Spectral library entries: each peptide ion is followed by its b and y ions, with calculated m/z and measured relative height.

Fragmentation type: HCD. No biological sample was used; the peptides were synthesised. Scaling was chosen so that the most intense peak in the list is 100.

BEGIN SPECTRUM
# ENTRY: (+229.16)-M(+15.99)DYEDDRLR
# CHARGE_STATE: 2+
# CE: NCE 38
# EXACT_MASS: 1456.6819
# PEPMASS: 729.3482
|M/Z|Relative|Annotation|
|:---|:---|:---|
|175.119|54|y1+|
|288.203|56|y2+|
|337.683|5|y5++|
|377.206|6|b1+|
|444.304|100|y3+|
|483.736|12|y7++|
|492.233|22|b2+|
|559.331|44|y4+|
|585.750|14|b7++|
|642.292|11|b8++|
|674.358|13|y5+|
|899.365|14|b5+|
|966.464|12|y7+|
|1014.392|8|b6+|
|1081.491|14|y8+|
END SPECTRUM

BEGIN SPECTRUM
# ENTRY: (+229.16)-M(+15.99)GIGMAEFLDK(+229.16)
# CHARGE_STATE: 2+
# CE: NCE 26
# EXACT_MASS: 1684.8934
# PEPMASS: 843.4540
|M/Z|Relative|Annotation|
|:---|:---|:---|
|376.276|100|y1+|
|377.206|16|b1+|
|434.227|6|b2+|
|491.303|15|y2+|
|547.311|21|b3+|
|604.387|6|y3+|
|735.373|6|b5+|
|751.455|17|y4+|
|806.410|7|b6+|
|880.498|11|y5+|
|935.453|10|b7+|
|951.535|14|y6+|
|1082.575|11|y7+|
|1139.597|32|y8+|
|1195.605|6|b9+|
|1252.681|3|y9+|
|1309.702|24|y10+|
|1310.632|45|b10+|
END SPECTRUM

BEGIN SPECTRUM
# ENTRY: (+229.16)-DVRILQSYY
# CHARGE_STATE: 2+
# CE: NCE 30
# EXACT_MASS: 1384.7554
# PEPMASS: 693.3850
|M/Z|Relative|Annotation|
|:---|:---|:---|
|182.081|15|y1+|
|345.145|19|y2+|
|345.197|64|b1+|
|357.229|5|b4++|
|413.771|12|b5++|
|432.177|4|y3+|
|444.266|3|b2+|
|477.800|28|b6++|
|521.316|48|b7++|
|560.235|4|y4+|
|600.367|4|b3+|
|602.848|100|b8++|
|713.451|3|b4+|
|826.535|6|b5+|
|942.504|3|y7+|
|954.593|5|b6+|
|1041.573|43|y8+|
|1204.689|4|b8+|
END SPECTRUM

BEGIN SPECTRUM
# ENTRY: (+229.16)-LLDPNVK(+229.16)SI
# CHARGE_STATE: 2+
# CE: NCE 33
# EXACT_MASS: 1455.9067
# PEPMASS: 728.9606
|M/Z|Relative|Annotation|
|:---|:---|:---|
|343.254|26|b1+|
|456.338|15|b2+|
|571.365|100|b3+|
|576.392|9|y3+|
|619.897|17|b7++|
|663.413|9|b8++|
|668.418|5|b4+|
|675.460|3|y4+|
|782.461|2|b5+|
|789.503|2|y5+|
|881.529|3|b6+|
|886.556|67|y6+|
|1001.583|8|y7+|
|1114.667|8|y8+|
END SPECTRUM

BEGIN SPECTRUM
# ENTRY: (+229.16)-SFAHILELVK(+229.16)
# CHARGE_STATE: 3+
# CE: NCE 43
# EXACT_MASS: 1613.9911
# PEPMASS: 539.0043
|M/Z|Relative|Annotation|
|:---|:---|:---|
|317.202|5|b1+|
|336.687|50|b4++|
|376.276|31|y1+|
|393.229|9|b5++|
|449.771|3|b6++|
|464.271|23|b2+|
|475.344|22|y2+|
|514.292|3|b7++|
|535.308|100|b3+|
|588.428|16|y3+|
|672.367|29|b4+|
|717.471|15|y4+|
|785.451|2|b5+|
|830.555|9|y5+|
END SPECTRUM

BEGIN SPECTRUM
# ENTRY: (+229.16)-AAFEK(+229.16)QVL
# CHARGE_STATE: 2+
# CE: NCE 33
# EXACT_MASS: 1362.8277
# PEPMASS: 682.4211
|M/Z|Relative|Annotation|
|:---|:---|:---|
|132.102|1|y1+|
|231.170|4|y2+|
|301.207|29|b1+|
|372.244|19|b2+|
|503.310|20|b5++|
|519.313|11|b3+|
|567.340|80|b6++|
|616.874|100|b7++|
|648.355|19|b4+|
|716.487|18|y4+|
|845.529|8|y5+|
|992.598|12|y6+|
|1063.635|17|y7+|
END SPECTRUM

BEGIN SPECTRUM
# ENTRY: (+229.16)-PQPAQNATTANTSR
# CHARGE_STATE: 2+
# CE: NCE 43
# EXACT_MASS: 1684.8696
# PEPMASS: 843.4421
|M/Z|Relative|Annotation|
|:---|:---|:---|
|175.119|32|y1+|
|262.151|12|y2+|
|327.223|8|b1+|
|363.199|4|y3+|
|411.209|12|y8++|
|455.282|100|b2+|
|477.242|6|y4+|
|548.279|11|y5+|
|552.334|6|b3+|
|623.371|21|b4+|
|649.326|10|y6+|
|750.374|7|y7+|
|751.430|21|b5+|
|821.411|17|y8+|
|865.473|15|b6+|
|935.454|13|y9+|
|936.510|16|b7+|
|1037.558|5|b8+|
|1063.513|4|y10+|
|1138.605|5|b9+|
|1231.603|38|y12+|
END SPECTRUM

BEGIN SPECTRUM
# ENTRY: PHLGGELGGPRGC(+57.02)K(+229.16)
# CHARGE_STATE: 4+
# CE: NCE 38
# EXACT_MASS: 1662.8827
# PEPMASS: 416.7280
|M/Z|Relative|Annotation|
|:---|:---|:---|
|235.119|37|b2+|
|282.832|2|y5+++|
|296.148|1|b6++|
|348.203|4|b3+|
|375.218|2|y4++|
|376.276|7|y1+|
|405.224|2|b4+|
|423.745|14|y5++|
|452.255|15|y6++|
|462.246|8|b5+|
|480.766|100|y7++|
|536.306|3|y2+|
|537.308|11|y8++|
|591.289|17|b6+|
|593.328|10|y3+|
END SPECTRUM

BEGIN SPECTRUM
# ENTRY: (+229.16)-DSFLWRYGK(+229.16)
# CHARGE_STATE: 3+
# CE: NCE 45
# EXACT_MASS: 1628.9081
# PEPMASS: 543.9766
|M/Z|Relative|Annotation|
|:---|:---|:---|
|345.197|42|b1+|
|376.276|23|y1+|
|376.734|3|y4++|
|432.229|65|b2+|
|433.297|53|y2+|
|469.774|4|y5++|
|517.785|7|b6++|
|526.316|2|y6++|
|579.298|100|b3+|
|596.361|56|y3+|
|643.366|20|y8++|
|692.382|59|b4+|
|878.461|11|b5+|
|938.541|2|y5+|
END SPECTRUM

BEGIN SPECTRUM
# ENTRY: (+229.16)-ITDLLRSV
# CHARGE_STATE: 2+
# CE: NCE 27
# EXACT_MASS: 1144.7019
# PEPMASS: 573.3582
|M/Z|Relative|Annotation|
|:---|:---|:---|
|118.086|2|y1+|
|205.118|10|y2+|
|343.254|19|b1+|
|361.219|2|y3+|
|444.302|3|b2+|
|471.303|49|b6++|
|474.303|2|y4+|
|514.819|12|b7++|
|559.329|100|b3+|
|587.388|97|y5+|
|672.413|13|b4+|
|785.497|9|b5+|
|803.462|16|y7+|
END SPECTRUM

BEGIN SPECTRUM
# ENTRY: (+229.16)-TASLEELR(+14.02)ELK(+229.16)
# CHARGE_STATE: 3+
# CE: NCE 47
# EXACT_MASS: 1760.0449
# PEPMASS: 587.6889
|M/Z|Relative|Annotation|
|:---|:---|:---|
|331.218|47|b1+|
|376.276|100|y1+|
|402.255|43|b2+|
|451.305|65|y5++|
|489.287|100|b3+|
|489.360|73|y2+|
|515.827|10|y6++|
|602.371|77|b4+|
|618.402|75|y3+|
|680.406|11|y9++|
|715.924|7|y10++|
|731.414|94|b5+|
|860.456|70|b6+|
|973.540|10|b7+|
END SPECTRUM